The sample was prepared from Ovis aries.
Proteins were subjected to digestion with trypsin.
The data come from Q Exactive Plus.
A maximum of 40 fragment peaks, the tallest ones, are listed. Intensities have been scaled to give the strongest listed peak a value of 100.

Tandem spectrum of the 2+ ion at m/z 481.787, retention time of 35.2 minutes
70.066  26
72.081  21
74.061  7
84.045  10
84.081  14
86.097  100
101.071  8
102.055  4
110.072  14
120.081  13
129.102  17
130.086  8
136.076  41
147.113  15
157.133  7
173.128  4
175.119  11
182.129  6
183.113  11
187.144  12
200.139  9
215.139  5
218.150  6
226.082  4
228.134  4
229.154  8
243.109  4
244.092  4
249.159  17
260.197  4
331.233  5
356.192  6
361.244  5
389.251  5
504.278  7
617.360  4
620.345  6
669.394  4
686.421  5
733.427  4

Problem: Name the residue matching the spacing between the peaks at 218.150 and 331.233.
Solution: Peak-to-peak difference 113.083; matches leucine or isoleucine (L/I), residue mass 113.084.

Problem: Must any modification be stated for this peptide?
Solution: None.

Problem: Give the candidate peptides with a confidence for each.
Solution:
  LYQNLLAK | confident, 99%

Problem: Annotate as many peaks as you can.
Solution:
| m/z | ion |
|---|---|
| 86.097 | Imm-L/I |
| 136.076 | Imm-Y |
| 249.159 | a2 |
| 129.102 | y1-18 |
| 147.113 | y1 |
| 84.081 | Imm-K-17 |
| 84.045 | Imm-Q-17 |
| 200.139 | y2-18 |
| 130.086 | y1-17 |
| 101.071 | Imm-Q |
| 218.150 | y2 |
| 356.192 | QNL internal |
| 686.421 | y6 |
| 331.233 | y3 |
| 669.394 | y6-17 |
| 243.109 | QN internal |
| 228.134 | NL internal |